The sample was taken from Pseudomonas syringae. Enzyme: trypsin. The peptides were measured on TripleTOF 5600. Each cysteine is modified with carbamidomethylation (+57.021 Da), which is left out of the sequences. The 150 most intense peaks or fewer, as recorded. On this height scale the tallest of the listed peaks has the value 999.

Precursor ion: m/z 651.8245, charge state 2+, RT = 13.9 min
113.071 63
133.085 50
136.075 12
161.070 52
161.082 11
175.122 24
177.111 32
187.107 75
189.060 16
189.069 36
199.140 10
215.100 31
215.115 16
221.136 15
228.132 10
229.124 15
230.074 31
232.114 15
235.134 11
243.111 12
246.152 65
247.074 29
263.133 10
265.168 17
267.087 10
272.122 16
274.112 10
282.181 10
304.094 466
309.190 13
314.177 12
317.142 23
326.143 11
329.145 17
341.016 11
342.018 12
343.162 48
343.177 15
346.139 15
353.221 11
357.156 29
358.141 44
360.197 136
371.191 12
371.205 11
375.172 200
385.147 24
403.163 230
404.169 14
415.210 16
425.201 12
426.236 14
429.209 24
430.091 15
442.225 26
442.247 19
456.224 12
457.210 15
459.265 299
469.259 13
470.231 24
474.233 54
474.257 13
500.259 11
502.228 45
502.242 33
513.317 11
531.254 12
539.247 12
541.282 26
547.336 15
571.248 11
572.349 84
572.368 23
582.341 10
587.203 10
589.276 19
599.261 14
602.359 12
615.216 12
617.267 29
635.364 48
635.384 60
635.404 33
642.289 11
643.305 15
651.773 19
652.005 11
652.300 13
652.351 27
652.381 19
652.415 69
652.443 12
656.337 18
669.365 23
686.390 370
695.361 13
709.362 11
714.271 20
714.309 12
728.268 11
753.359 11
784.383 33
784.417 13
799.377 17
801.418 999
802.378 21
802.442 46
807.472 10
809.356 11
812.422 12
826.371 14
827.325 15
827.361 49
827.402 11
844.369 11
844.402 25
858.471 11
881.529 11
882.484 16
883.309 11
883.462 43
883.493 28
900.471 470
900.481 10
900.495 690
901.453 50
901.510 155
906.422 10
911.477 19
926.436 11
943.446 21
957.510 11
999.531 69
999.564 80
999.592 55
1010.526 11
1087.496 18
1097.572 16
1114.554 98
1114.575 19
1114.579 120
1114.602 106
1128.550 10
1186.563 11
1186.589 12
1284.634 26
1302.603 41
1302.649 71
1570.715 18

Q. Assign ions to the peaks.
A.
y1	175.12
int DV-28	187.11
b2	189.07
int DV	215.10
int NI	228.13
y2-17	229.12
int DN	230.07
y2	246.15
int MD	247.07
b3	304.09
int VDN	329.15
int DNI	343.16
y3-17	343.18
int MDV	346.14
y3	360.20
b4-18	385.15
b4	403.16
b4 isotope	404.17
y8-17^2+	442.23
y4-17	442.25
y4	459.27
a5	474.23
b5	502.23
y5	572.35
b6	617.27
p-17^2+	643.31
y6-17	669.37
y6	686.39
b7-17	714.27
y7-17	784.38
y7	801.42
b8-18	826.37
b8-17	827.36
b8	844.40
y8-18	882.48
y8-17	883.46
y8	900.50
b9-17	926.44
b9	943.45
y9	999.56
y10-17	1097.57
y10	1114.58
b11	1128.55
p	1302.65

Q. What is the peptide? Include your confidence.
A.
#1 GMDVVDNIVNAR - very strong

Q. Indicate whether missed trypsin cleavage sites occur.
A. No missed cleavages.

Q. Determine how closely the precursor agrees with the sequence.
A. Referenced to the computed m/z of 651.8272, the error is -4.1 ppm.

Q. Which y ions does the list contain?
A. y1, y2, y3, y4, y5, y6, y7, y8, y9 and y10.

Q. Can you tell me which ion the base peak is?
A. Ion y7 is the peak at m/z 801.418: the last 7 residues (DNIVNAR), charge 1+.